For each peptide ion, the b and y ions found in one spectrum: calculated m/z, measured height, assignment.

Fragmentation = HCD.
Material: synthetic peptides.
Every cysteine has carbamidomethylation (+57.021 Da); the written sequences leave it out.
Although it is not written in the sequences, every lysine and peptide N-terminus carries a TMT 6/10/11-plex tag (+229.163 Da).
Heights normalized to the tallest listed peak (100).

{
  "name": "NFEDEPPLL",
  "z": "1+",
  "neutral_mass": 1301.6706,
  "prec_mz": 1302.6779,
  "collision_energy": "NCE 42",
  "MZ": [245.186,342.239,344.213,439.292,491.282,620.324,735.351,864.394,961.446],
  "height": [12,19,100,18,30,34,88,6,3],
  "label": ["y2","y3","b1","y4","b2","b3","b4","b5","b6"]
}

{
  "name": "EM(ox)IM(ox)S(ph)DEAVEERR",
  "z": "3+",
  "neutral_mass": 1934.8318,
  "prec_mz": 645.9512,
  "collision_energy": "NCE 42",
  "MZ": [166.114,175.119,230.635,295.156,331.220,344.690,359.213,380.209,444.730,460.263,502.244,506.248,589.305,619.332,688.374,759.411,888.453],
  "height": [75,94,46,8,51,13,51,74,100,13,18,33,17,22,11,6,6],
  "label": ["y2^2+","y1","y3^2+","y4^2+","y2","y5^2+","b1","y6^2+","y7^2+","y3","y8^2+","b2","y4","b3","y5","y6","y7"]
}

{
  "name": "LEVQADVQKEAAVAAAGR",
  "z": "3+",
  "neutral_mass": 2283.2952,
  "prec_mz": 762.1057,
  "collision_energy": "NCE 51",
  "MZ": [175.119,232.140,303.178,343.254,374.215,445.252,472.297,544.320,571.365,615.357,686.394,699.424,735.440,770.461,799.961,815.437,835.480,885.488,971.531,984.556,1112.615],
  "height": [37,8,9,56,11,12,100,5,28,10,18,20,2,6,3,5,3,29,3,4,3],
  "label": ["y1","y2","y3","b1","y4","y5","b2","y6","b3","y7","y8","b4","b9^2+","b5","b10^2+","y9","b11^2+","b6","y17^2+","b7","b8"]
}

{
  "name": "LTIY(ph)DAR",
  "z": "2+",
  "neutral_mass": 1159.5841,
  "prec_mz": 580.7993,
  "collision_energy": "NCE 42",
  "MZ": [175.119,246.156,343.254,361.183,444.302,557.386,604.213,717.297,800.416,818.344,915.443,986.480],
  "height": [28,100,18,2,18,12,2,3,3,6,15,5],
  "label": ["y1","y2","b1","y3","b2","b3","y4","y5","b4","y6","b5","b6"]
}

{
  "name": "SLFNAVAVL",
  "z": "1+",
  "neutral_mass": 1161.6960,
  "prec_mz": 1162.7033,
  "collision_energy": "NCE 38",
  "MZ": [317.202,430.286,577.355,691.398,762.435,861.503,932.540,1031.609],
  "height": [52,55,43,100,82,36,21,3],
  "label": ["b1","b2","b3","b4","b5","b6","b7","b8"]
}

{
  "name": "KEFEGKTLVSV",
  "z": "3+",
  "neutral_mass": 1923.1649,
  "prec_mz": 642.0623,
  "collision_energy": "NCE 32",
  "MZ": [205.118,294.218,358.739,432.273,496.794,525.305,703.934,754.458,811.000,860.534,904.050,932.598,1061.640,1208.709],
  "height": [64,27,100,36,100,9,27,27,64,73,9,45,18,18],
  "label": ["y2","b1^2+","b2^2+","b3^2+","b4^2+","b5^2+","b6^2+","b7^2+","b8^2+","b9^2+","b10^2+","y7","y8","y9"]
}

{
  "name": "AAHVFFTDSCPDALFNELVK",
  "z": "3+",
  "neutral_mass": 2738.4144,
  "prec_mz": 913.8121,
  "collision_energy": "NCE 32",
  "MZ": [255.155,301.207,304.690,372.244,376.276,378.224,451.758,475.344,502.282,509.303,559.795,588.428,603.311,608.372,683.327,687.895,717.471,755.440,789.366,824.885,831.514,902.509,954.961,978.582,1003.556,1076.504,1091.666,1118.583,1162.703,1205.615,1277.730,1365.646,1374.783,1577.726,1648.763],
  "height": [7,4,23,7,100,31,19,76,11,38,47,58,34,55,33,15,37,36,87,61,74,31,3,90,11,10,26,25,13,14,7,21,46,5,4],
  "label": ["b3^2+","b1","b4^2+","b2","y1","b5^2+","b6^2+","y2","b7^2+","b3","b8^2+","y3","b9^2+","b4","b10^2+","y10^2+","y4","b5","b12^2+","b13^2+","y5","b6","b15^2+","y6","b7","b17^2+","y7","b8","y8","b9","y9","b10","y10","b12","b13"]
}

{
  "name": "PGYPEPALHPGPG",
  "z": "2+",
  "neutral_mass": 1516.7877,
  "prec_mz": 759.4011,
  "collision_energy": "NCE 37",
  "MZ": [173.092,230.114,327.166,384.244,464.225,547.308,596.322,644.361,644.848,673.359,745.399,773.403,870.456,941.493,971.495,1054.577,1191.636],
  "height": [93,46,100,9,6,48,15,2,3,7,11,40,2,40,4,56,31],
  "label": ["y2","y3","y4","b2","y5","b3","b9^2+","b4","b10^2+","b11^2+","y8","b5","b6","b7","y10","b8","b9"]
}

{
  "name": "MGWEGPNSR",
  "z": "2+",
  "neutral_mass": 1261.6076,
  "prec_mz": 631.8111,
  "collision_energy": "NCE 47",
  "MZ": [175.119,262.151,361.211,376.194,418.232,473.247,530.268,604.311,659.311,733.354,790.376,845.390,902.411],
  "height": [97,31,66,4,98,17,100,60,9,36,35,2,14],
  "label": ["y1","y2","b1","y3","b2","y4","y5","b3","y6","b4","b5","y7","y8"]
}

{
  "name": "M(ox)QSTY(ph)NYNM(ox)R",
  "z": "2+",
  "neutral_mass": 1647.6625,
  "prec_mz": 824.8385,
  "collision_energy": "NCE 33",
  "MZ": [175.119,322.154,377.206,436.197,505.264,592.296,599.261,693.344,936.374,1050.417,1144.413,1213.480,1327.523],
  "height": [100,28,68,22,39,20,10,22,15,22,18,19,19],
  "label": ["y1","y2","b1","y3","b2","b3","y4","b4","b5","b6","y8","b7","b8"]
}

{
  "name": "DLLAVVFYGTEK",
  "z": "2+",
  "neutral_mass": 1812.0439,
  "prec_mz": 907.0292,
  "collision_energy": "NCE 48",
  "MZ": [345.197,376.276,458.281,505.318,571.365,606.366,642.402,663.387,741.471,826.451,840.539,973.519,1072.588],
  "height": [100,18,60,6,55,3,57,8,19,4,5,2,1],
  "label": ["b1","y1","b2","y2","b3","y3","b4","y4","b5","y5","b6","y6","y7"]
}

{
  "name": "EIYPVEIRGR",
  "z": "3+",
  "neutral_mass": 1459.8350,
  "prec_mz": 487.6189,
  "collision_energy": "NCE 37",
  "MZ": [175.119,194.624,232.140,251.166,315.688,359.213,388.242,413.748,472.297,495.280,501.326,551.822,615.358,630.368,635.360,643.869,729.437,732.413,826.489,831.481,960.524,989.553,1102.637],
  "height": [11,2,12,81,3,46,2,37,96,25,9,17,4,11,100,3,5,3,24,7,8,5,2],
  "label": ["y1","y3^2+","y2","y4^2+","y5^2+","b1","y3","y7^2+","b2","y8^2+","y4","y9^2+","b8^2+","y5","b3","b9^2+","y6","b4","y7","b5","b6","y8","y9"]
}

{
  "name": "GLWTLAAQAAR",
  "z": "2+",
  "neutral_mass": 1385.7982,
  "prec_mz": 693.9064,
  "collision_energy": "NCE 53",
  "MZ": [175.119,246.156,287.192,317.193,400.276,445.252,516.289,586.355,687.403,700.410,800.487,871.524,942.561],
  "height": [78,12,100,10,50,3,4,28,40,4,12,6,1],
  "label": ["y1","y2","b1","y3","b2","y4","y5","b3","b4","y7","b5","b6","b7"]
}